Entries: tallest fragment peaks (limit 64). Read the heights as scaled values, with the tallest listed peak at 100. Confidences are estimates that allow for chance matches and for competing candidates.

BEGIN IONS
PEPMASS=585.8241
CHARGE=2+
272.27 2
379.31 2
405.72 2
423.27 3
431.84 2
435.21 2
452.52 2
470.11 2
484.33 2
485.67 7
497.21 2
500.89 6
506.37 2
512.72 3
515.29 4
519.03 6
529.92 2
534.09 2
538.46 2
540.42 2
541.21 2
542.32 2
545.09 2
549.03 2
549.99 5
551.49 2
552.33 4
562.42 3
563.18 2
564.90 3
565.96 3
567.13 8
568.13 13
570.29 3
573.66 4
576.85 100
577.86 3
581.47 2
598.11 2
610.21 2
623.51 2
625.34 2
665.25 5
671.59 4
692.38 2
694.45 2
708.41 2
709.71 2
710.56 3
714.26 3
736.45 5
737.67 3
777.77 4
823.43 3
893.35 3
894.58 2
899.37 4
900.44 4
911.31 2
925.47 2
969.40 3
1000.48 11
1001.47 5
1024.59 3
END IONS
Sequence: VATYAIEYLK, confident, 99%
Molecular formula: C56H87N11O16
Monoisotopic mass: 1169.6332 Da
Error: +0.4 ppm
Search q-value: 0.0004
Source protein: Mitochondrial glycoprotein (KP509_10G002400, A0A8T2TXS9)
Residues: 238-247
Precursor neutral mass: 1169.634 Da
Labelled peaks: 272.27 = b3, 423.27 = y3, 506.37 = b5, 552.33 = y4, 576.85 = prec-H2O++, 665.25 = y5, 736.45 = y6, 893.35 = b8-H2O, 899.37 = y7, 1000.48 = y8, 1001.47 = y8 13C, 1024.59 = b9

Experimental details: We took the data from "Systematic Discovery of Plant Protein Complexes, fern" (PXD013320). Sample from Ceratopteris richardii. Experimental condition: run type: fraction series; material: frond extract; extract: native extract, size exclusion chromatography. The sample was digested using trypsin. Measurements were performed with Orbitrap Fusion as the instrument. Low-resolution MS/MS; allow 0.5 m/z on fragment masses.